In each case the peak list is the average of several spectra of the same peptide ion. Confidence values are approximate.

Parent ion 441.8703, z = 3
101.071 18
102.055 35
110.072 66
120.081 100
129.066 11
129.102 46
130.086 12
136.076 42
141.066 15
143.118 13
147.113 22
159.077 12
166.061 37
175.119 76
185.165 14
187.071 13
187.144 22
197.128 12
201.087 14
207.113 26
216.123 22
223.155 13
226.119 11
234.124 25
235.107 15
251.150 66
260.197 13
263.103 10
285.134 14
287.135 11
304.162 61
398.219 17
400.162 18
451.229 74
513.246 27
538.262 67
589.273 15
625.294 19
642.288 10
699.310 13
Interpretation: IHFDEGSSFER 0.99
Formula: C58H82N16O20
Calculated mass: 1322.5891 Da
Share of listed intensity explained: 69%
Cleavages seen: 9 of 10
Taxon: Escherichia coli
Assignments: 102.055 immonium E; 110.072 immonium H; 120.081 immonium F; 159.077 EG-CO internal; 175.119 y1; 187.071 EG internal; 207.113 SF-CO internal; 223.155 a2; 226.119 y3(2+); 235.107 SF internal; 251.150 b2; 263.103 FD internal; 285.134 HF internal; 287.135 y2-NH3; 304.162 y2; 398.219 b3; 400.162 HFD internal; 451.229 y3; 513.246 b4; 538.262 y4; 625.294 y5; 642.288 b5; 699.310 b6

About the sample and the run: The sample was sourced from Escherichia coli. Ion dissociation was performed by HCD.